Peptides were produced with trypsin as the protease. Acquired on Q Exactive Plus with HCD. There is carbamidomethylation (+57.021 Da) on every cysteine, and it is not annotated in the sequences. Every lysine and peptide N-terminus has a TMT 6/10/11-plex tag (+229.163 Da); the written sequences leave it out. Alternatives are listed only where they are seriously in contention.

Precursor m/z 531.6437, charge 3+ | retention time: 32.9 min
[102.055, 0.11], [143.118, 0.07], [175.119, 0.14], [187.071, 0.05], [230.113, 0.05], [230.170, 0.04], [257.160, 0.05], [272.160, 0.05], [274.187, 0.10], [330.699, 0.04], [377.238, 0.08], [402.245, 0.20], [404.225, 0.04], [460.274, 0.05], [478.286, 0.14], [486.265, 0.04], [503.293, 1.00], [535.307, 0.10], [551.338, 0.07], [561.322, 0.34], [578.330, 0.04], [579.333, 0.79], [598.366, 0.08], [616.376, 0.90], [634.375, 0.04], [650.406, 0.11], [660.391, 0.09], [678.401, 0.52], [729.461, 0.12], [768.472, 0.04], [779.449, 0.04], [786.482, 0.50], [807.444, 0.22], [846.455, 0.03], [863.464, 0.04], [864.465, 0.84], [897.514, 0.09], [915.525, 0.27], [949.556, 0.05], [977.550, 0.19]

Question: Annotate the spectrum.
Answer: 175.119 is y1 +R; 274.187 is y2 +V; 402.245 is y3 +Q; 503.293 is y4 +T; 616.376 is y5 +L; 729.461 is y6 +L; 786.482 is y7 +G; 915.525 is y8 +E; 377.238 is b1 +F; 478.286 is b2 +T; 579.333 is b3 +T; 678.401 is b4 +V; 807.444 is b5 +E; 864.465 is b6 +G; 977.550 is b7 +L; 257.160 is y2-NH3; 486.265 is y4-NH3; 598.366 is y5-H2O; 768.472 is y7-H2O; 897.514 is y8-H2O; 460.274 is b2-H2O; 561.322 is b3-H2O; 660.391 is b4-H2O; 846.455 is b6-H2O; 551.338 is a3; 650.406 is a4; 779.449 is a5; 949.556 is a7; 187.071 is EG internal; 230.113 is TQ internal; 102.055 is imm. E; 230.170 is tag ion

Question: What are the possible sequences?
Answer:
#1 FTTVEGLLTQVR - almost certain

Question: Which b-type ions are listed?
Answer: b1, b2, b3, b4, b5, b6 and b7.

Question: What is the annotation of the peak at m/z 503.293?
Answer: m/z 503.293 = y4; the last 4 residues (TQVR), charge 1+.

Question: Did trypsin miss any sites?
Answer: No missed cleavages.

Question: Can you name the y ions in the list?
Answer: y1, y2, y3, y4, y5, y6, y7 and y8.